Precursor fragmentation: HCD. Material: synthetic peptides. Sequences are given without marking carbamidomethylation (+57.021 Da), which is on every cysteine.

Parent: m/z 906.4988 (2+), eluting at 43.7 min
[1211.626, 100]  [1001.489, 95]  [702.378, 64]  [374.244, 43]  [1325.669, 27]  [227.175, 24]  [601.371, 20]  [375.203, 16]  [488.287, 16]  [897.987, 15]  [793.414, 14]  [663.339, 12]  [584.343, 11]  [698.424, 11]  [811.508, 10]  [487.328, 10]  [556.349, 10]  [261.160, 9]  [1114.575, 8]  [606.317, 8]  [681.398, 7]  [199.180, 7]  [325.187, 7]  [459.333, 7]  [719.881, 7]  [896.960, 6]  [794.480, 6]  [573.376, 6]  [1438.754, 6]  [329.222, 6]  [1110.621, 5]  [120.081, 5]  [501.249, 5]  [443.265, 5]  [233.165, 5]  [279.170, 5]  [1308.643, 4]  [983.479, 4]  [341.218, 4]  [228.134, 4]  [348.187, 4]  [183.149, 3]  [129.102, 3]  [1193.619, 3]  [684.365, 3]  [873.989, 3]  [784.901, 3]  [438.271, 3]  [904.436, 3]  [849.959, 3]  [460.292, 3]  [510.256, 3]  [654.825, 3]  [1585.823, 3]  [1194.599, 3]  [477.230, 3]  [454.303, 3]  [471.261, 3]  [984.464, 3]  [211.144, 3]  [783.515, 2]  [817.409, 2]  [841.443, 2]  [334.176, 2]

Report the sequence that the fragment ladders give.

Charge 2+ and m/z 906.4988 put the neutral mass of the precursor at 1810.983 Da.

From the C-terminus, the y series, with water plus one proton (19.018) as its origin:
y 348.187: +329.169 = a stretch of undetermined residues
y 477.230: +129.043 = E
y 702.378: +225.148 = a gap that could be K + P
y 817.409: +115.031 = D
y 904.436: +87.027 = S
y 1001.489: +97.053 = P
y 1114.575: +113.086 = L/I
y 1211.626: +97.051 = P
y 1325.669: +114.043 = N
y 1438.754: +113.085 = L/I
y 1585.823: +147.069 = F
The last y ion falls 226.17 short of MH+, which corresponds to tentatively L/I + L/I

b ions, from the N-terminus, starting at a proton (1.007):
b2 227.175: +226.168 = tentatively L/I + L/I
b3 374.244: +147.069 = F
b4 487.328: +113.084 = L/I
b5 601.371: +114.043 = N
b6 698.424: +97.053 = P
b7 811.508: +113.084 = L/I
b 1110.621: +299.113 = a stretch of undetermined residues

Together the steps give <gap 226.168>FLNPLPSD<gap 225.148>E<gap 329.169>, with each open stretch written as its mass. L = Leu or Ile.

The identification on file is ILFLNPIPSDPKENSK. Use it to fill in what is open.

Gap 226.168 -> IL (226.168)
Gap 225.148 -> PK (225.148)
Gap 329.169 -> NSK (329.170)
Whole peptide: calculated 1810.983 Da, measured 1810.983.

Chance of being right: 99%
Peak assignments: [(1211.626, "y11"), (1001.489, "y9"), (702.378, "y6"), (374.244, "b3"), (1325.669, "y12"), (227.175, "b2"), (601.371, "b5"), (375.203, "int. FLN"), (488.287, "int. LFLN"), (897.987, "p-NH3++"), (793.414, "y14++"), (663.339, "y12++"), (584.343, "b5-NH3"), (698.424, "b6"), (811.508, "b7"), (487.328, "b4"), (261.160, "int. LF"), (1114.575, "y10"), (606.317, "y11++"), (681.398, "b6-NH3"), (199.180, "a2"), (325.187, "int. LNP"), (459.333, "a4"), (719.881, "y13++"), (794.480, "b7-NH3"), (573.376, "a5"), (1438.754, "y13"), (1110.621, "b10"), (120.081, "F immonium"), (501.249, "y9++"), (233.165, "int. LF-CO"), (1308.643, "y12-NH3"), (983.479, "y9-H2O"), (228.134, "int. LN"), (348.187, "y3"), (183.149, "int. PI-CO"), (129.102, "y1-H2O"), (1193.619, "y11-H2O"), (684.365, "y6-H2O"), (784.901, "y14-NH3++"), (438.271, "int. LNPI"), (904.436, "y8"), (849.959, "y15++"), (510.256, "int. PIPSD"), (654.825, "y12-NH3++"), (1585.823, "y14"), (1194.599, "y11-NH3"), (477.230, "y4"), (984.464, "y9-NH3"), (211.144, "int. PI"), (783.515, "a7"), (817.409, "y7"), (841.443, "y15-NH3++")]